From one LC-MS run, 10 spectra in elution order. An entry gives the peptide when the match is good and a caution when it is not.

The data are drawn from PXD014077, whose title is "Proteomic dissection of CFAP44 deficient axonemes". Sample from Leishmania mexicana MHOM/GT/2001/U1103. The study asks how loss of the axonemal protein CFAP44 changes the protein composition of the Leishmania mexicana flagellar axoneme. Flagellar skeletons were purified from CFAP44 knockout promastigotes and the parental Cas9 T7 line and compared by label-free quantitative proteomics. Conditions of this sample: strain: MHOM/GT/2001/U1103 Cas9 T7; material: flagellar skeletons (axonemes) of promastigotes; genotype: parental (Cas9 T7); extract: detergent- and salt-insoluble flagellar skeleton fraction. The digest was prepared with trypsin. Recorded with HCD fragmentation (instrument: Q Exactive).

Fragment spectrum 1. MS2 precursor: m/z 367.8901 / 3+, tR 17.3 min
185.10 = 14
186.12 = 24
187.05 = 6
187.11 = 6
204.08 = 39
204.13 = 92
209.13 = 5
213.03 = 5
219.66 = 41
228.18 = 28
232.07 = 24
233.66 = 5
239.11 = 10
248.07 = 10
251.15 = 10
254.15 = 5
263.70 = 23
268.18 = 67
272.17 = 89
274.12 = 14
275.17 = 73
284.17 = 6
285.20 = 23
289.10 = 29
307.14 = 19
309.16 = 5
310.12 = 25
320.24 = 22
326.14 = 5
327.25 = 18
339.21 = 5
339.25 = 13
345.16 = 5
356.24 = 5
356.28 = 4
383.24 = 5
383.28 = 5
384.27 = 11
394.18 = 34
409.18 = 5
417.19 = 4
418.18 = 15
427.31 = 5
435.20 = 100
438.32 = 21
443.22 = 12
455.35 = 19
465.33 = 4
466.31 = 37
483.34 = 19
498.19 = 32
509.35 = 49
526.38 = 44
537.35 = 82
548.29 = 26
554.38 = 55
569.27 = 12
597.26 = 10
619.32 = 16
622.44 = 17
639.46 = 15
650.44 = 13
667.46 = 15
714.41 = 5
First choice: KRVVALC[+57.0215]AGK (prob. 99%)
Chemical formula: C47H88N16O12S
Calculated monoisotopic mass: 1100.6488 Da
Error: -0.3 ppm
Order not fixed by the main ion series: K1-R2, G9-K10
Assignments:
y(2)-H2O: 186.12
y(2)-NH3: 187.11
int. C[+57.0215]A-CO: 204.08
y(2): 204.13
int. C[+57.0215]A: 232.07
b(4)-NH3 2+: 233.66
b(2)-NH3: 268.18
int. LC[+57.0215]: 274.12
y(3): 275.17
b(2): 285.20
int. C[+57.0215]AG: 289.10
int. ALC[+57.0215]: 345.16
a(3): 356.28
b(3): 384.27
y(4)-H2O: 417.19
y(4)-NH3: 418.18
y(4): 435.20
b(4)-H2O: 465.33
b(4)-NH3: 466.31
b(4): 483.34
a(5): 526.38
b(5)-NH3: 537.35
y(5): 548.29
b(5): 554.38
y(6): 619.32
a(6): 639.46
b(6)-NH3: 650.44
b(6): 667.46
Probably mixed in: STHGDVLSC[+57.0215]K, 3+, precursor 368.51. Ions: y(2) 307.14, b(3) 326.14, y(3) 394.18, b(5) 498.19, b(6) 597.26

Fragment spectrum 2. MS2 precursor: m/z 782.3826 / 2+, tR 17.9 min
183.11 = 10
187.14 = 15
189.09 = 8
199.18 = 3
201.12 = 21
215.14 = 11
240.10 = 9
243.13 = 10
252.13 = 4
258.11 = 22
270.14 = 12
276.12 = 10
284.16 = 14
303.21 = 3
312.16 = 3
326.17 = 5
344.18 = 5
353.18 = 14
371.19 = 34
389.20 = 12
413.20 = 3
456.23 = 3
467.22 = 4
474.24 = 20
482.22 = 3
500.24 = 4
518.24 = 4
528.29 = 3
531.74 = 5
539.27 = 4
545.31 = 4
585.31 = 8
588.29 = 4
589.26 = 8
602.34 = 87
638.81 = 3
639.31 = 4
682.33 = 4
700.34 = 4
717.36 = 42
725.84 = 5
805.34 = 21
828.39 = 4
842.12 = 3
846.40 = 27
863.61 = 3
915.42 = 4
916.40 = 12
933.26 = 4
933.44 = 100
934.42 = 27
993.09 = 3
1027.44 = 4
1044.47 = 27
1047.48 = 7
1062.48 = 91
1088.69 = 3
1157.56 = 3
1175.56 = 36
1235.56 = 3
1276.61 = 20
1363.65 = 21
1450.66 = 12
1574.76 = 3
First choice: ISSTLESEDGGGQRK (prob. 99%)
Chemical formula: C62H106N20O27
Calculated monoisotopic mass: 1562.7536 Da
Error: -1.9 ppm
Order not fixed by the main ion series: G11-Q13, R14-K15
Assignments:
b(2)-H2O: 183.11
int. TL-CO: 187.14
int. ST: 189.09
b(2): 201.12
int. TL: 215.14
int. LE: 243.13
int. SST-H2O: 258.11
b(3)-H2O: 270.14
int. SST: 276.12
y(2): 303.21
int. TLE-H2O: 326.17
int. TLE: 344.18
b(4)-H2O: 371.19
b(4): 389.20
y(9) 2+: 467.22
y(5)-NH3: 528.29
y(10) 2+: 531.74
y(5): 545.31
y(6)-NH3: 585.31
y(11) 2+: 588.29
y(6): 602.34
y(12) 2+: 638.81
y(12) 2+ iso1: 639.31
y(13) 2+: 682.33
y(7)-NH3: 700.34
y(7): 717.36
y(14) 2+: 725.84
y(8)-H2O: 828.39
y(8): 846.40
y(9)-H2O: 915.42
y(9): 933.44
y(10)-H2O: 1044.47
y(10): 1062.48
y(11)-H2O: 1157.56
y(11): 1175.56
y(12): 1276.61
y(13): 1363.65
y(14): 1450.66

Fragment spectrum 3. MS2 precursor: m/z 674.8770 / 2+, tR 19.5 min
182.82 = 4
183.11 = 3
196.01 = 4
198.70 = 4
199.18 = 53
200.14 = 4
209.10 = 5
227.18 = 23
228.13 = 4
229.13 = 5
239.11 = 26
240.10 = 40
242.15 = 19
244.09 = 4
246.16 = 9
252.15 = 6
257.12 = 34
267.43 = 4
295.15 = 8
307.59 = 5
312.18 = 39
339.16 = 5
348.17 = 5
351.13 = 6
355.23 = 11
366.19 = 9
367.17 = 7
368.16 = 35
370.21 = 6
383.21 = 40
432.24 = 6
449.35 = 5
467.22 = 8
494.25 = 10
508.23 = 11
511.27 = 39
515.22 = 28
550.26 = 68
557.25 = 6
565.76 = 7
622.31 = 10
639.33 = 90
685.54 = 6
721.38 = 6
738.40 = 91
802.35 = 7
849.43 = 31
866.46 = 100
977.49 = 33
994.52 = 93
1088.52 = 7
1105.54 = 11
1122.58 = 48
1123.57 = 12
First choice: LLQQQVQQAHR (prob. 99%)
Chemical formula: C57H97N21O17
Calculated monoisotopic mass: 1347.7371 Da
Error: +1.7 ppm
Order not fixed by the main ion series: H10-R11
Assignments:
a(2): 199.18
int. QV-CO: 200.14
int. AH: 209.10
b(2): 227.18
int. QV: 228.13
int. QQ-CO: 229.13
int. LQ: 242.15
int. QQ: 257.12
y(2)-NH3: 295.15
y(2): 312.18
b(3): 355.23
y(3)-NH3: 366.19
int. LQQ: 370.21
y(3): 383.21
y(4)-NH3: 494.25
y(4): 511.27
y(5)-NH3: 622.31
y(5): 639.33
y(6)-NH3: 721.38
y(6): 738.40
y(7)-NH3: 849.43
y(7): 866.46
y(8)-NH3: 977.49
y(8): 994.52
y(9)-NH3: 1105.54
y(9): 1122.58

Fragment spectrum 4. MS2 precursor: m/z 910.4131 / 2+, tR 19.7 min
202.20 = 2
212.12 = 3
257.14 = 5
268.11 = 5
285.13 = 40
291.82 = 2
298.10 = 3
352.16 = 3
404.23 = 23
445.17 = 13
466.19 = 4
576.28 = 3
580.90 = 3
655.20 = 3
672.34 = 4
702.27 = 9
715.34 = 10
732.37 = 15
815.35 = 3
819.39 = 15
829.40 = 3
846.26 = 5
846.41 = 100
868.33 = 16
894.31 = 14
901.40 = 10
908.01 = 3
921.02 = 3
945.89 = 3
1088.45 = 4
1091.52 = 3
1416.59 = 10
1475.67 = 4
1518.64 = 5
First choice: FHC[+57.0215]EQLSADGRDTQR (prob. 90%)
Chemical formula: C73H114N26O27S
Calculated monoisotopic mass: 1818.8067 Da
Error: +2.7 ppm
Order not fixed by the main ion series: F1-H2, E4-Q5, S7-D9, G10-D12, T13-R15
Assignments:
a(2): 257.14
b(2): 285.13
int. HC[+57.0215]: 298.10
y(3): 404.23
b(3): 445.17
b(5): 702.27
y(6)-NH3: 715.34
y(6): 732.37
b(6): 815.35
y(7)-H2O: 829.40
prec-H2O 2+: 901.40
b(9): 1088.45
b(12): 1416.59
y(13)-NH3: 1518.64

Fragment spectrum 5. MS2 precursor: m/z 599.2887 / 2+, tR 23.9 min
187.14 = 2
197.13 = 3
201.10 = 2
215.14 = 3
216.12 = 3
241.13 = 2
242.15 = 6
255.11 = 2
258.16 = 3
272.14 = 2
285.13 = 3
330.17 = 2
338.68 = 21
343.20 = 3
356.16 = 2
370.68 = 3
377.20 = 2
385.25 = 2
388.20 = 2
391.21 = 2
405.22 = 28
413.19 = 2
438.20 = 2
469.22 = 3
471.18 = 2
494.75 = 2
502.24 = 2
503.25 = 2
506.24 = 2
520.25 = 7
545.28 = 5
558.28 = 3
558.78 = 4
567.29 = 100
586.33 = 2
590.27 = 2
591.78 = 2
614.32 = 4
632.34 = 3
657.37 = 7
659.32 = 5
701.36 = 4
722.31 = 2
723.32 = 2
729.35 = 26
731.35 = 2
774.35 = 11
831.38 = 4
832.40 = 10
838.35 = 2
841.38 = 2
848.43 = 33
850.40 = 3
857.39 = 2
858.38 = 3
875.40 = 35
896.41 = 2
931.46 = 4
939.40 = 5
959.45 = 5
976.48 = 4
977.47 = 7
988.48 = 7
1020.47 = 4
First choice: GAITDRDFM[+15.9949]R (prob. 90%)
Chemical formula: C49H80N16O17S
Calculated monoisotopic mass: 1196.5608 Da
Error: +1.7 ppm
Order not fixed by the main ion series: G1-I3, F8-R10
Assignments:
b(3): 242.15
y(2)-CH4SO: 258.16
y(5)-CH4SO 2+: 338.68
b(4): 343.20
y(5) 2+: 370.68
y(3)-CH4SO: 405.22
y(3): 469.22
y(4)-CH4SO: 520.25
prec-CH4SO 2+: 567.29
a(6): 586.33
b(6): 614.32
y(5)-NH3: 723.32
b(7): 729.35
y(6)-NH3: 838.35
y(7)-NH3: 939.40
b(9)-CH4SO: 959.45

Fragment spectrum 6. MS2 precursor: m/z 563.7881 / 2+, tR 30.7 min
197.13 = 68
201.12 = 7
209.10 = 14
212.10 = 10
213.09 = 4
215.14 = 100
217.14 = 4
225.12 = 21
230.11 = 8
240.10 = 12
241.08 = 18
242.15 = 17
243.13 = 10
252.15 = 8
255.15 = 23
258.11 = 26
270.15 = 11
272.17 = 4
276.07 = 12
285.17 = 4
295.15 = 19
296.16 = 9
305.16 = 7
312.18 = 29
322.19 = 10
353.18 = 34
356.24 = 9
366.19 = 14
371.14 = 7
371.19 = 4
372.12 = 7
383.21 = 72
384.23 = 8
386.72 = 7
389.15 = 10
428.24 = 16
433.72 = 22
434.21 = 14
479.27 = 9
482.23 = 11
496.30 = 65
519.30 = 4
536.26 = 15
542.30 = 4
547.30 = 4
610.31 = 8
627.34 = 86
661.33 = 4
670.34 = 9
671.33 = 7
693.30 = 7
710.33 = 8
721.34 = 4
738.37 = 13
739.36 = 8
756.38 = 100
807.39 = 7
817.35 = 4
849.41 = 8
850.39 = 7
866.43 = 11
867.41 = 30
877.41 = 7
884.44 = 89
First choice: EIQEMLAHR (prob. 99%)
Chemical formula: C47H79N15O15S
Calculated monoisotopic mass: 1125.5601 Da
Error: +1.4 ppm
Order not fixed by the main ion series: E1-I2, H8-R9
Assignments:
int. AH: 209.10
a(2): 215.14
b(2)-H2O: 225.12
int. QE-CO: 230.11
int. QE-H2O: 240.10
int. IQ: 242.15
b(2): 243.13
int. QE: 258.11
y(2)-NH3: 295.15
y(2): 312.18
int. LAH: 322.19
b(3)-H2O: 353.18
y(3)-NH3: 366.19
b(3): 371.19
y(3): 383.21
int. QEM: 389.15
y(7)-H2O 2+: 433.72
y(7)-NH3 2+: 434.21
y(4)-NH3: 479.27
b(4)-H2O: 482.23
y(4): 496.30
y(5)-NH3: 610.31
y(5): 627.34
y(6)-H2O: 738.37
y(6)-NH3: 739.36
y(6): 756.38
y(7)-H2O: 866.43
y(7)-NH3: 867.41
y(7): 884.44

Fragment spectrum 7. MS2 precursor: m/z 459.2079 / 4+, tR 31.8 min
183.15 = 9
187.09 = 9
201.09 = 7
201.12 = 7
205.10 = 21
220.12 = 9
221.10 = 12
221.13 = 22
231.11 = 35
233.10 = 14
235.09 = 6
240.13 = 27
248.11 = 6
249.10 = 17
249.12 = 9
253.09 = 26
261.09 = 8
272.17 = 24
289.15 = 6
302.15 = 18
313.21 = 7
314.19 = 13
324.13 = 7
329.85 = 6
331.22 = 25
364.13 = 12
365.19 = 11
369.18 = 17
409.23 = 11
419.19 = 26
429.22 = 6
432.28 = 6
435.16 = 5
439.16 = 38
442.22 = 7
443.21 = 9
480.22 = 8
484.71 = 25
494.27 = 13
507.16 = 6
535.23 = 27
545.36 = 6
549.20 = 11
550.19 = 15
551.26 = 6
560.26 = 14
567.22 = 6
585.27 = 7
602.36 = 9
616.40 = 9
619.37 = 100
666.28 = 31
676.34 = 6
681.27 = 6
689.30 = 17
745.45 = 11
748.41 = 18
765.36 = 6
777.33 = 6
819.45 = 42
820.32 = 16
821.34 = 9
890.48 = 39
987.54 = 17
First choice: VQHDADVTMMEMDRR (prob. 99%)
Chemical formula: C72H120N24O26S3
Calculated monoisotopic mass: 1832.7968 Da
Error: +3.1 ppm
Order not fixed by the main ion series: V1-H3, M10-E11, M12-D13
Assignments:
y(4) 2+: 289.15
y(2)-H2O: 313.21
y(2)-NH3: 314.19
int. HDA: 324.13
y(2): 331.22
b(3): 365.19
y(6) 2+: 419.19
y(3)-NH3: 429.22
int. HDAD: 439.16
b(4): 480.22
y(7) 2+: 484.71
int. MEMD: 507.16
y(8) 2+: 535.23
b(5): 551.26
y(4)-NH3: 560.26
b(6): 666.28
y(5)-NH3: 689.30
b(7): 765.36
b(14)-H2O 2+: 821.34

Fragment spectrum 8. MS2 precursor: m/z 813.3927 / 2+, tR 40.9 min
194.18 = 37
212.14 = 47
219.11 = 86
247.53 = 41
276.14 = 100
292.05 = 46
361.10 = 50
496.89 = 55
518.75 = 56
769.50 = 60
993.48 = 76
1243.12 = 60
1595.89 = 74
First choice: M[+15.9949]KDELTELM[+15.9949]EQVK (prob. 60%)
Assignments:
b(2)-CH4SO: 212.14
b(2): 276.14
y(8): 993.48

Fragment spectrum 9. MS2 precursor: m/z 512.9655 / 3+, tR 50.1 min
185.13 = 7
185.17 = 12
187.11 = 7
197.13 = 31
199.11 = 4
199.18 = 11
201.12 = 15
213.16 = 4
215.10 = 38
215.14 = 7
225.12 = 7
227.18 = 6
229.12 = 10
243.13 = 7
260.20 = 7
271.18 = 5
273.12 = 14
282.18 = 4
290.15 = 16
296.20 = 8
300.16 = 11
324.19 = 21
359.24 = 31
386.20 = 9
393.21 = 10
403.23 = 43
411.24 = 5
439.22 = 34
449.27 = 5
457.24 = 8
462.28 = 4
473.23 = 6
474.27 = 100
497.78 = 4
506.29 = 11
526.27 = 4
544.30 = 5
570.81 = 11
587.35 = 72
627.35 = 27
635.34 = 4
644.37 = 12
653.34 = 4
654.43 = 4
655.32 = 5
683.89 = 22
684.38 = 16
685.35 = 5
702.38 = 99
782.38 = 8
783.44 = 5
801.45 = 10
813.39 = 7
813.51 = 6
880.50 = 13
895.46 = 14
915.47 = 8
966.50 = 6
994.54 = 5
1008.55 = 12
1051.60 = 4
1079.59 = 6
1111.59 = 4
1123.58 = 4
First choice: GIILENPRGIDALR (prob. 99%)
Chemical formula: C67H117N21O20
Calculated monoisotopic mass: 1535.8784 Da
Error: -2.4 ppm
Order not fixed by the main ion series: G1-I2, P7-R8, A12-R14
Assignments:
y(2)-NH3: 271.18
int. IDA: 300.16
y(3): 359.24
y(8) 2+: 449.27
y(4)-NH3: 457.24
y(4): 474.27
y(9)-NH3 2+: 497.78
y(9) 2+: 506.29
y(10) 2+: 570.81
y(5): 587.35
y(11) 2+: 627.35
y(6): 644.37
y(12) 2+: 683.89
y(7)-NH3: 783.44
y(8)-NH3: 880.50
y(9)-NH3: 994.54
y(10)-NH3: 1123.58

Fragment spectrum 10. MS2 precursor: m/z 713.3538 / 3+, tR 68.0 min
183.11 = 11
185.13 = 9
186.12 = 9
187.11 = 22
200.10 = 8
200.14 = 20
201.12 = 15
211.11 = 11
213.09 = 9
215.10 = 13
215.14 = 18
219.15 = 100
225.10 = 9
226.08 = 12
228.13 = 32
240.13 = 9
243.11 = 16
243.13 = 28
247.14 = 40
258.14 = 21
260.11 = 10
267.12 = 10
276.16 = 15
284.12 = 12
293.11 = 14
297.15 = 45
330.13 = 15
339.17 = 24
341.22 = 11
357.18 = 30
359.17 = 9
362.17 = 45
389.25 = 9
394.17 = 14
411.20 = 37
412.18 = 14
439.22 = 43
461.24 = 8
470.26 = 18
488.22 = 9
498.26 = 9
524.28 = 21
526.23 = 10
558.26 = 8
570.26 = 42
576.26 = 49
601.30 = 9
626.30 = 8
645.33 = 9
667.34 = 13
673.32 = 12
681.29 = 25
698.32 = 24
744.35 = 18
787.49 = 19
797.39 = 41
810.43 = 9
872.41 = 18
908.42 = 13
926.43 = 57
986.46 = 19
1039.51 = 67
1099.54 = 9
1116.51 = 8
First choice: FVDVDPAQNIIEVQMYEK (prob. 99%)
Chemical formula: C96H148N22O31S
Calculated monoisotopic mass: 2137.0402 Da
Error: -0.3 ppm
Order not fixed by the main ion series: F1-V2, E17-K18
Assignments:
int. VD-CO: 187.11
int. AQ: 200.10
int. NI-CO: 200.14
y(3)-H2O 2+: 211.11
int. DP: 213.09
int. VD: 215.10
int. IE-CO: 215.14
a(2): 219.15
int. NI: 228.13
int. QN: 243.11
int. IE: 243.13
b(2): 247.14
y(2)-H2O: 258.14
int. QM: 260.11
y(2): 276.16
int. DPA: 284.12
int. YE: 293.11
int. PAQ: 297.15
int. EVQ-H2O: 339.17
int. NII: 341.22
int. EVQ: 357.18
int. VQM: 359.17
b(3): 362.17
int. PAQN: 411.20
int. DPAQ: 412.18
y(3): 439.22
b(4): 461.24
int. NIIE: 470.26
int. EVQM: 488.22
int. PAQNI: 524.28
b(5)-H2O: 558.26
y(4): 570.26
b(5): 576.26
b(6): 673.32
y(5)-NH3: 681.29
y(5): 698.32
b(7): 744.35
y(6): 797.39
b(8): 872.41
y(7)-H2O: 908.42
y(7): 926.43
b(9): 986.46
y(8): 1039.51
b(10): 1099.54